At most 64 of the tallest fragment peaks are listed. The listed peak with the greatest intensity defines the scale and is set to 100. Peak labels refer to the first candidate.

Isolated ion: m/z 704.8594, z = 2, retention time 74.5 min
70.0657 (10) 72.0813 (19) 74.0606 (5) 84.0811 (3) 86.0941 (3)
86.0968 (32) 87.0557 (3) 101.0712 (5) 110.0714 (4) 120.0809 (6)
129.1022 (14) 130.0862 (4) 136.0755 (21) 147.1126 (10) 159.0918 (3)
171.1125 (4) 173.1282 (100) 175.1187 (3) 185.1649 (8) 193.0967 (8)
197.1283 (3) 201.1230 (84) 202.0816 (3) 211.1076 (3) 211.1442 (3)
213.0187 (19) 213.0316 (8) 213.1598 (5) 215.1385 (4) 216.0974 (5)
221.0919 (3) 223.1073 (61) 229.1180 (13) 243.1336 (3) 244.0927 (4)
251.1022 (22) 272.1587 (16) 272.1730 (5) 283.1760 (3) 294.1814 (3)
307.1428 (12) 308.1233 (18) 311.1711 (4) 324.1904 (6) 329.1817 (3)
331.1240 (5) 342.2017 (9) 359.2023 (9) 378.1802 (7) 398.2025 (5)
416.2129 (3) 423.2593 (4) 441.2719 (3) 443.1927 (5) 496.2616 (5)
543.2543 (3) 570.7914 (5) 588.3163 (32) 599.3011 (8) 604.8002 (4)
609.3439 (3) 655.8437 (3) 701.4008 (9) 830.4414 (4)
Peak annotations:
- y1+ +K, 147.1126
- y2+ +C[Carbamidomethyl], 307.1428
- y3+ +A, 378.1802
- y5+ +PL, 588.3163
- y6+ +L, 701.4008
- y7+ +E, 830.4414
- y11++, 604.8002
- b2+ +TV, 201.1230
- b3+ +A, 272.1587
- b4+ +G, 329.1817
- b5+ +S, 416.2129
- y1-H2O+, 129.1022
- y1-NH3+, 130.0862
- b4-H2O+, 311.1711
- b5-H2O+, 398.2025
- a1+, 74.0606
- a2+, 173.1282
- internal-VA, 171.1125
- internal-LP, 211.1442
- internal-EL-CO, 215.1385
- internal-AGS, 216.0974
- internal-SY-CO, 223.1073
- internal-EL, 243.1336
- internal-SY, 251.1022
- internal-GSY, 308.1233
- imm. P, 70.0657
- imm. V, 72.0813
- imm. K-NH3, 84.0811
- imm. L/I, 86.0968
- imm. Y, 136.0755
Sequences that fit:
* TVAGSYELPLAC[Carbamidomethyl]K | 99%
PTMs: carbamidomethylation on C12; Theoretical neutral mass: 1407.7068 Da; Precursor error: -1.8 ppm; Intensity explained: 74%; Bonds covered: 10 of 12; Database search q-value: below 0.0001; Organism: Cryptococcus neoformans; Order not shown by the fragments: T1-V2, P9-L10

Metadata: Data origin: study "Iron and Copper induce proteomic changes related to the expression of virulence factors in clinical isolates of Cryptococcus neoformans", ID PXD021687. The sample derives from Cryptococcus neoformans VNI. Sample conditions: strain: clinical isolate 2807 (VNI); material: cytoplasmic protein extract of yeast cells; medium: minimal medium. The proteins were cleaved with trypsin. What were the spectra measured on? Q Exactive HF.